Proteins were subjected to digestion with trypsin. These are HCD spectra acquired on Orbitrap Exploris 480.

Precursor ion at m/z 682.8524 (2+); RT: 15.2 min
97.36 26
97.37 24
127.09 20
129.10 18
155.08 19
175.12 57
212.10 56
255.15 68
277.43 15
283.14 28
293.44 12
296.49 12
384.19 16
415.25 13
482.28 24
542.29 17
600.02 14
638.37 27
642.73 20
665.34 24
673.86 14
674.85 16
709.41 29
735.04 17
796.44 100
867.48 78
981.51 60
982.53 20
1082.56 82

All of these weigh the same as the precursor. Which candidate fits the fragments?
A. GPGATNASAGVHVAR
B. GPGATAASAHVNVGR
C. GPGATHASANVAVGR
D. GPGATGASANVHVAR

A, sequence GPGATNASAGVHVAR. Totals of matched b and y ions: 12 for A, 7 for B, 7 for C and 8 for D.

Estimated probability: 99%
Identified fragments: {"a2": 127.09, "b2": 155.08, "y1": 175.12, "b3": 212.10, "a4": 255.15, "b4": 283.14, "b5": 384.19, "y4": 482.28, "y6": 638.37, "p-H2O^2+": 673.86, "y7": 709.41, "y8": 796.44, "y9": 867.48, "y10": 981.51, "y11": 1082.56}